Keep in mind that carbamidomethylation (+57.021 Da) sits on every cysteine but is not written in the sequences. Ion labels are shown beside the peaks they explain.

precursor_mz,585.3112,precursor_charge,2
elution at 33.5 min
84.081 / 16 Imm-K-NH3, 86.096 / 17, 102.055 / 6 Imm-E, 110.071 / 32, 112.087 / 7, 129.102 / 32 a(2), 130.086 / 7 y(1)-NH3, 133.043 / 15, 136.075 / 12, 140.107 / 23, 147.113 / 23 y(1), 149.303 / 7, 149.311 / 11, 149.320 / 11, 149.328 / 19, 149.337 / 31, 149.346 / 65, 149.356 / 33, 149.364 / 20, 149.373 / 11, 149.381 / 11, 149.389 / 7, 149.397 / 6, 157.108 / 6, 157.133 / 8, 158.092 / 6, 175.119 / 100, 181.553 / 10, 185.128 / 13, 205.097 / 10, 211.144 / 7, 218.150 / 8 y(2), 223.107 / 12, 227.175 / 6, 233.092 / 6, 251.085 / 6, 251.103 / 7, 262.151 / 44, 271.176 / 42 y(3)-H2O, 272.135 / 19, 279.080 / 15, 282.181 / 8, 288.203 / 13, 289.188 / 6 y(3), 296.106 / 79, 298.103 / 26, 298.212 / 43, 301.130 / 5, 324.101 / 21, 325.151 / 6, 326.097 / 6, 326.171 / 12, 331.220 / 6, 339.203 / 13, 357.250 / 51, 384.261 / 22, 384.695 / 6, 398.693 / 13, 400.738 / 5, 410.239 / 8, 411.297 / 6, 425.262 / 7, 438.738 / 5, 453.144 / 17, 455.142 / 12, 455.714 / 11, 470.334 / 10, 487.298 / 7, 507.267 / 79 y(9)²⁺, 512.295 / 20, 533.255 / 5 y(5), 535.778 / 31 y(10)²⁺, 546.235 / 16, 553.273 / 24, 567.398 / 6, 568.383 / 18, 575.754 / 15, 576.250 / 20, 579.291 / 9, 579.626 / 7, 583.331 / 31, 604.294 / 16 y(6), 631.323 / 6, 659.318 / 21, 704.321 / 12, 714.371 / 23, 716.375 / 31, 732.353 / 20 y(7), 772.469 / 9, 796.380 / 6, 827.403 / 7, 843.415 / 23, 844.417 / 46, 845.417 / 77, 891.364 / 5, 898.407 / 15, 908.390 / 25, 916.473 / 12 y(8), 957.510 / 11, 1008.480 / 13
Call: VGPK(+56.03)QAEDAAK
Estimated probability: 40%
Not ruled out: none
Measured neutral mass: 1168.608 Da

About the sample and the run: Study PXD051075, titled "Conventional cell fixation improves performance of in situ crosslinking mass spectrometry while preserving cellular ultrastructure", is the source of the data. Species in the dataset: Escherichia coli and Homo sapiens. Sample conditions: strain: A549; material: cells; treatment: 4% formaldehyde fixation; dose: 1 mM labeling reagent; time: 30 min labeling; medium: Ham's F-12K with 10% FBS. Digest: trypsin. The mass spectrometer used was Orbitrap Eclipse, with HCD as the fragmentation method.